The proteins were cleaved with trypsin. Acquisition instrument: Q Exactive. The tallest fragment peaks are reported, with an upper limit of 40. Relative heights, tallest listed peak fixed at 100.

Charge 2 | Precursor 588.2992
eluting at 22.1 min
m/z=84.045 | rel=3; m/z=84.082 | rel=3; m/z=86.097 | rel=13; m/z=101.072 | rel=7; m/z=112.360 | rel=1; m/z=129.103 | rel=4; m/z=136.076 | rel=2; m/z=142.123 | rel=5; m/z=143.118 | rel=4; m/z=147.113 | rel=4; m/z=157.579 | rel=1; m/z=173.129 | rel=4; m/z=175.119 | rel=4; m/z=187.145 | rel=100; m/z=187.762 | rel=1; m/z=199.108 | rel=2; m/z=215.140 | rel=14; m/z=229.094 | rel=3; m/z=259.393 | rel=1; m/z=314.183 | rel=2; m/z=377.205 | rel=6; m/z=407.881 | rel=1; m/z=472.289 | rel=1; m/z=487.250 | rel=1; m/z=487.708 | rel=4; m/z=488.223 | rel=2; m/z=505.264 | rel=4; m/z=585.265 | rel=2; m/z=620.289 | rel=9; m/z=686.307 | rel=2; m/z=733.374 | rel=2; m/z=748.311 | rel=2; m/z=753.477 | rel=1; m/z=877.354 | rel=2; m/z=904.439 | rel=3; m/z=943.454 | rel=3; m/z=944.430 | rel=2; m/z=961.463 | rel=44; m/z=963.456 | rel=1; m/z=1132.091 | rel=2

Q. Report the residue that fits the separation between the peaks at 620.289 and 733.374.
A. The two peaks differ by 113.085; this matches leucine or isoleucine (L/I), residue mass 113.084.

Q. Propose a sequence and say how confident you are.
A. TIGGNLDQTEK, probability 99%

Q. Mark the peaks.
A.
147.113 y1
377.205 y3
505.264 y4
620.289 y5
733.374 y6
904.439 y8
961.463 y9
215.140 b2
129.103 y1-H2O
487.250 y4-H2O
943.454 y9-H2O
944.430 y9-NH3
187.145 a2
229.094 int(GGN)
84.045 imm E-H2O
84.082 imm K-NH3
86.097 imm L/I
101.072 imm Q

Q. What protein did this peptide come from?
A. MIF4G domain-containing protein (FUG_LOCUS465464, A0A4E9EH03, Gibberella zeae), residues 1310 to 1320; the same sequence is also encoded elsewhere (other genes: 1).

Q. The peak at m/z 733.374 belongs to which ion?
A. m/z 733.374 is identified as y6, representing the last 6 residues (LDQTEK), charge 1+.

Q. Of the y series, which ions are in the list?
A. y1, y3, y4, y5, y6, y8 and y9.

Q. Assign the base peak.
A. That peak, m/z 187.145, is a2: the first 2 residues (TI), charge 1+, minus CO.